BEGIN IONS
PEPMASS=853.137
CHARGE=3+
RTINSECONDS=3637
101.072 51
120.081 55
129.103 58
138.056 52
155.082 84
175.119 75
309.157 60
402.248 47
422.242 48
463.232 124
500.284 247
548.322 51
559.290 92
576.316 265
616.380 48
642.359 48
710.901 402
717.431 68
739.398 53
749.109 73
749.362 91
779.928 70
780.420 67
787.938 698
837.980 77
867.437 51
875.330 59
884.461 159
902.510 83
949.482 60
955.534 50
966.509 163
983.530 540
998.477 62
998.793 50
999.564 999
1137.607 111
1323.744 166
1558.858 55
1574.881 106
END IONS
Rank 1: NKNTALNGAVPGPPNLPGQTTIQVR
Probability: 0.99
Chemical formula: C110H185N35O35; Monoisotopic mass: 2556.3772 Da; Matched intensity: 83%; Backbone bonds with an ion: 11 of 24; Protein: RNA-binding protein MEX3B (MEX3B, Q6ZN04); Taxon: Homo sapiens; Residues the ladder does not order: N1-L6, N7-A9, P11-G12, P14-L16, G18-Q19, T21-I22, Q23-V24
Fragment ions: 175.119 = y1, 402.248 = y3, 616.380 = y5, 717.431 = y6, 902.510 = y8, 999.564 = y9, 500.284 = y9(2+), 1323.744 = y12, 710.901 = y13(2+), 1574.881 = y15, 787.938 = y15(2+), 642.359 = b6, 884.461 = b9, 983.530 = b10, 1137.607 = b12, 779.928 = b16(2+), 867.437 = b9-17, 966.509 = b10-17, 955.534 = a10, 155.082 = internal-PG, 309.157 = internal-PPN, 422.242 = internal-PPNL, 463.232 = internal-PGPPN, 576.316 = internal-PGPPNL, 101.072 = imm Q

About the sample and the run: Material from Homo sapiens was analysed. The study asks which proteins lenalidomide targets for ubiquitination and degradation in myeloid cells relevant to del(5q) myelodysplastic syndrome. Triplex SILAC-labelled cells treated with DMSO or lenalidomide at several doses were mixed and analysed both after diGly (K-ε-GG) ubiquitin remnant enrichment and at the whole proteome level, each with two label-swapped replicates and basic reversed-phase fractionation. Recorded for this sample: extract: whole proteome; method: triplex SILAC (light/medium/heavy), basic reversed-phase fractionation, Q Exactive; silac mix: light DMSO, medium lenalidomide 1 uM, heavy lenalidomide 10 uM; fraction: 12. Proteolysis: trypsin. The fragmentation method was HCD.